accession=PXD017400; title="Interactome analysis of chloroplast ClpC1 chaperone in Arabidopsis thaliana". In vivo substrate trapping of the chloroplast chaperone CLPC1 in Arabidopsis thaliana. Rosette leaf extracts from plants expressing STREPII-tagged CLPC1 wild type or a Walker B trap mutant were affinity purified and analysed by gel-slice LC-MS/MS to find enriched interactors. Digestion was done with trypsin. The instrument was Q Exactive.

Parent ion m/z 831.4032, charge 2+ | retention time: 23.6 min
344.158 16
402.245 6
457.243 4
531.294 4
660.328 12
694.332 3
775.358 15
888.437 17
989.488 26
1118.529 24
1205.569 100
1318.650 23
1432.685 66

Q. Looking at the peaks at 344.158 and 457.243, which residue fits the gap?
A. The two peaks differ by 113.085; this matches leucine or isoleucine (L/I), residue mass 113.084.

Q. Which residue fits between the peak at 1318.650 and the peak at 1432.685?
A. The peaks are 114.035 apart, matching asparagine (N) with residue mass 114.043.

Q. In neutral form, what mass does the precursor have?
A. It comes to 1660.792 Da, via (m/z − 1.00728) × 2.

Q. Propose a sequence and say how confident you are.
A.
1. TQNLSETIDEEGLGR (99%)

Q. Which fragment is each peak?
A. 1205.57: y11; 1432.69: y13; 989.49: y9; 1118.53: y10; 1318.65: y12; 888.44: y8; 344.16: b3; 775.36: y7; 660.33: y6; 402.25: y4; 531.29: y5; 457.24: b4

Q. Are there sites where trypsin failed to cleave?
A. None were missed.

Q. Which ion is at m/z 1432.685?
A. The m/z 1432.685 peak is y13, meaning the last 13 residues (NLSETIDEEGLGR), charge 1+.

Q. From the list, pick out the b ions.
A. b3 and b4.

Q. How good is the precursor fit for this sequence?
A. Since the calculated m/z is 831.4025, the error works out to +0.9 ppm.